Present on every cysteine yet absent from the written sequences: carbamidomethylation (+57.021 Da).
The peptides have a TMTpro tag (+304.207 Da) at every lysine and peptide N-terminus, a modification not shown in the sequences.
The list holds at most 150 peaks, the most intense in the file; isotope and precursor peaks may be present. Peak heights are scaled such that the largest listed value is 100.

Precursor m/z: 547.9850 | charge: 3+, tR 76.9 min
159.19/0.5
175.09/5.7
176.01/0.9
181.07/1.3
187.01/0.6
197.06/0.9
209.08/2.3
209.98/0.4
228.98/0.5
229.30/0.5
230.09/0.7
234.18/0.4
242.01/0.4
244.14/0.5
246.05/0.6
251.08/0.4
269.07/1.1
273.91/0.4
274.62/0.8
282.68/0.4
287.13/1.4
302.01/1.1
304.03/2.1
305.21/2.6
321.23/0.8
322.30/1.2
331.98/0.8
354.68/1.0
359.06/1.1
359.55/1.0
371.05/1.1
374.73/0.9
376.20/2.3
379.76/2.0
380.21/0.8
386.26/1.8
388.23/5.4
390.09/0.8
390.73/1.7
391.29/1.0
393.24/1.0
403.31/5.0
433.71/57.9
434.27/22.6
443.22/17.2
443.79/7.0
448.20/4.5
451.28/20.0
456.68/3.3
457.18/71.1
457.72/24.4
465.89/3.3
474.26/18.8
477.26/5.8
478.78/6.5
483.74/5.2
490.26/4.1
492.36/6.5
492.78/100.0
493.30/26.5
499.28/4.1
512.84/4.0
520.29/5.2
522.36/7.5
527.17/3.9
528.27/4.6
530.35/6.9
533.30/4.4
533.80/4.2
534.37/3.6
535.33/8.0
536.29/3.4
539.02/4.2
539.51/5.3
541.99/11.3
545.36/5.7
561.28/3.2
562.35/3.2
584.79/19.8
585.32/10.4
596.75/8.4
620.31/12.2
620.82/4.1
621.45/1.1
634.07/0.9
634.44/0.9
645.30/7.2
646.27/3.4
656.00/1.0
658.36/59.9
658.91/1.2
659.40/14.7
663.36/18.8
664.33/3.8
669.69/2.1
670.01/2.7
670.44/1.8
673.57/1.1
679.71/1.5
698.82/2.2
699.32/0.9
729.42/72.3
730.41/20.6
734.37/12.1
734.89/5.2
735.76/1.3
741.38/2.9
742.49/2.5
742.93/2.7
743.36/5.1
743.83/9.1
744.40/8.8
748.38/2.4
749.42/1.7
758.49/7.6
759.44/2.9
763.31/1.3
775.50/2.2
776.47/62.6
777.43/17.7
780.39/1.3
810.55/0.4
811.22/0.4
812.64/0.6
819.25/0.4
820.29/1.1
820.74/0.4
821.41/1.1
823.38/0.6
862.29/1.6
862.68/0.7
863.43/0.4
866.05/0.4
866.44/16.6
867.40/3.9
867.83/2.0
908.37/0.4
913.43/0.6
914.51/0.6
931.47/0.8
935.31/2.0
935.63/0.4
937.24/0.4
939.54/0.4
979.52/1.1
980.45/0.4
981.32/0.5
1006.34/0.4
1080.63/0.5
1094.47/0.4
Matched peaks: 175.09 = y1 +R, 403.31 = y3 +VE, 474.26 = y4 +A, 545.36 = y5 +A, 658.36 = y6 +L, 729.42 = y7 +A, 866.44 = y8 +H, 433.71 = y8++, 490.26 = y9++ +L, 376.20 = b1 +A, 562.35 = b2 +W, 663.36 = b3 +T, 776.47 = b4 +L, 457.18 = b5++ +H, 492.78 = b6++ +A, 584.79 = b8++ +LA, 620.31 = b9++ +A, 670.01 = b10++ +V, 734.37 = b11++ +E, 528.27 = y5-NH3, 758.49 = b4-H2O, 541.99 = precursor-H2O+++, 664.33 = b3 13C, 730.41 = y7 13C, 759.44 = b4-H2O 13C, 777.43 = b4 13C, 867.40 = y8 13C
Likeliest peptide: AWTLHALAAVER
Match confidence: 99%
PTMs: only the fixed ones
Elemental formula: C69[13C]7H121N19[15N]2O19
Precursor error: +0.5 ppm
Explained intensity: 61%
Bond coverage: 11 of 11
Order not shown by the fragments: none

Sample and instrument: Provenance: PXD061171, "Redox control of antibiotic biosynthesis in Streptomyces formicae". Sample origin: Streptomyces formicae. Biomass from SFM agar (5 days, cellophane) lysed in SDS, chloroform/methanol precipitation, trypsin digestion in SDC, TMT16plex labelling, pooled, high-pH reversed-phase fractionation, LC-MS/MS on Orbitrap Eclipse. Recorded for this sample: material: whole-cell biomass; medium: SFM agar; time: 5 days growth. enzyme=trypsin. Peptides were fragmented with CID and the spectra were recorded on Orbitrap Eclipse. Fragment masses are of low resolution, good to about 0.5 m/z.